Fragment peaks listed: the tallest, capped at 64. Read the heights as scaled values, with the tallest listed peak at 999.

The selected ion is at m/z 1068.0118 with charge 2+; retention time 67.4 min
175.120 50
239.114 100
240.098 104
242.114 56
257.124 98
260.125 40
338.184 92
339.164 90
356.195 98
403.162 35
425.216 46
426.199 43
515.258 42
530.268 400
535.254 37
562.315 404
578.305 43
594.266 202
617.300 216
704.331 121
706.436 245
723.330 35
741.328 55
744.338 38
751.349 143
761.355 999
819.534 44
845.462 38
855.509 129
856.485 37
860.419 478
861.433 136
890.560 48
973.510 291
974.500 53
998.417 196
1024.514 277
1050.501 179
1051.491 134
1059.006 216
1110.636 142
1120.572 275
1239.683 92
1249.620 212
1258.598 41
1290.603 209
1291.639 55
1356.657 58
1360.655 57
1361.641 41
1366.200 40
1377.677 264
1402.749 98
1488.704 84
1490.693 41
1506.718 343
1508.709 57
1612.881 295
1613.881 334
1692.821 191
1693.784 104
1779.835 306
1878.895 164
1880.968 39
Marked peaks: 175.120 [y1 +R]; 530.268 [y6]; 617.300 [y7 +S]; 704.331 [y8 +S]; 761.355 [y9 +G]; 860.419 [y10 +V]; 973.510 [y11 +L]; 1120.572 [y12 +F]; 1249.620 [y13 +E]; 1377.677 [y14 +Q]; 1506.718 [y15 +E]; 1692.821 [y16 +W]; 1779.835 [y17 +S]; 1878.895 [y18 +V]; 257.124 [b2 +QQ]; 356.195 [b3 +V]; 744.338 [y9-NH3]; 1360.655 [y14-NH3]; 1488.704 [y15-H2O]; 239.114 [b2-H2O]; 240.098 [b2-NH3]; 338.184 [b3-H2O]; 339.164 [b3-NH3]; 425.216 [b4-H2O]; 426.199 [b4-NH3]; 741.328 [b6-NH3]; 998.417 [b8-NH3]; 1356.657 [b11-H2O]; 1059.006 [parent-H2O++]; 242.114 [internal SPG]; 403.162 [internal SWE]
Putative peptide: QQVSWEQEFLVGSSPGGSGR - very strong, 99%
Mods: none; Chemical formula: C92H139N27O32; Theoretical neutral mass: 2134.0079 Da; Precursor error: +0.5 ppm; Protein: Spindlin interactor and repressor of chromatin-binding protein (SPINDOC, Q9BUA3); Protein positions: 69-88; Organism: Homo sapiens; Residues the ladder does not order: P15-G19

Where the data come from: The sample under study is from Homo sapiens. Sample conditions: strain: U2OS; treatment: hydroxyurea; time: 2 h; extract: His10-SUMO-2 conjugate purification (denaturing). Proteins were subjected to digestion with trypsin. Fragmentation by HCD.